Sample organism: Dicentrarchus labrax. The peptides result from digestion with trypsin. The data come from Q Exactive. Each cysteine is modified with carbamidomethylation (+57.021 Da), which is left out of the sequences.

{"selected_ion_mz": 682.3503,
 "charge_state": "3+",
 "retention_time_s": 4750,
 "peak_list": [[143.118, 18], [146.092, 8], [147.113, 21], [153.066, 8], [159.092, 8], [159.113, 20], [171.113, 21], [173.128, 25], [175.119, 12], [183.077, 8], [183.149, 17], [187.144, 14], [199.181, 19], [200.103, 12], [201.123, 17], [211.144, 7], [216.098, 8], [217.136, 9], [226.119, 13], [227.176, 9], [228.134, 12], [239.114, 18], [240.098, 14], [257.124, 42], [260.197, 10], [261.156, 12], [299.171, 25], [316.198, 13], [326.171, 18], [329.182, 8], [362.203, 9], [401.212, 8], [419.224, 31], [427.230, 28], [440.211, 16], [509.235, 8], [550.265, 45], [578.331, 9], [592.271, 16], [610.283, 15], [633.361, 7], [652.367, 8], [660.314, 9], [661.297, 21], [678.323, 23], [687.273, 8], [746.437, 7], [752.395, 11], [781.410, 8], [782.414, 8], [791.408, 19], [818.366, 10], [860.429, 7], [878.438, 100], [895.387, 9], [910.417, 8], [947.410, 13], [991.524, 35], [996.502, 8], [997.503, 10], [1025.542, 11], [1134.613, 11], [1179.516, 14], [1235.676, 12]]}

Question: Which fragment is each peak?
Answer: {"y1": 147.113, "y2": 261.156, "y3": 362.203, "y4": 419.224, "y5": 550.265, "y6": 678.323, "y7": 791.408, "y8": 878.438, "y9": 991.524, "b2": 171.113, "b3": 299.171, "b4": 427.230, "b7": 752.395, "y4-H2O": 401.212, "y6-H2O": 660.314, "y6-NH3": 661.297, "y8-H2O": 860.429, "a2": 143.118, "int IS-CO": 173.128, "int PL-CO": 183.149, "int AQ": 200.103, "int IS": 201.123, "int PL": 211.144, "int TN": 216.098, "int QP": 226.119, "int QQ": 257.124, "int PLD": 326.171, "int SLQ": 329.182, "int PLDN": 440.211}

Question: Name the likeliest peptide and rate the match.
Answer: VAQQPLDNSTISLQMGTNK [0.99]

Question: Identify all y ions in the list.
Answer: y1, y2, y3, y4, y5, y6, y7, y8 and y9.

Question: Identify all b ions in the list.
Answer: b2, b3, b4 and b7.

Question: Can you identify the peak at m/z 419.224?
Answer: The identity of the m/z 419.224 peak is y4: the last 4 residues (GTNK), charge 1+.